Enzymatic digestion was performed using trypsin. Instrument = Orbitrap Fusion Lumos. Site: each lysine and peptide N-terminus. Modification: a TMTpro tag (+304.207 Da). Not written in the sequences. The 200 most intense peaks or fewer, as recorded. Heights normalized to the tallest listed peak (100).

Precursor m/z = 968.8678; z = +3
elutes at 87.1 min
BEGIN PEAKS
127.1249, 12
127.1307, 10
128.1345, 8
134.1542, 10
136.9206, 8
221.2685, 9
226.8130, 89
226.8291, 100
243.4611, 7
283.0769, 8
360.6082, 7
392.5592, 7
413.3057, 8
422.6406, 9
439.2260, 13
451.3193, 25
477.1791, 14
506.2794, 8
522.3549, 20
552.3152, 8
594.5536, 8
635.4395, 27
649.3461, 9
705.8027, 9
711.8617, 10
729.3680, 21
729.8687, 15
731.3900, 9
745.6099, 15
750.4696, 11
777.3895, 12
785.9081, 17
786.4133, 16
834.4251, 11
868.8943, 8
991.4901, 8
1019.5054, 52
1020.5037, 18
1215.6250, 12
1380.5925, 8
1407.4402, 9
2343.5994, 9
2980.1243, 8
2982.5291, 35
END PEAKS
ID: QTDANGQPVNQILVEAATDIAK [0.90]
Mods: only the fixed ones | Chemical formula: C113[13C]14H212N30[15N]4O42 | Calculated mass: 2903.5849 Da | Matched intensity: 33% | Bonds covered: 8 of 21 | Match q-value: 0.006
Ion assignments: 451.3193 (y1), 522.3549 (y2), 635.4395 (y3), 750.4696 (y4), 649.3461 (b3), 834.4251 (b5), 1019.5054 (b7), 1215.6250 (b9), 439.2260 (internal-QPVN), 552.3152 (internal-PVNQI), 127.1249 (tag reporter), 127.1307 (tag reporter), 128.1345 (tag reporter), 134.1542 (tag reporter), 1020.5037 (b7 isotope)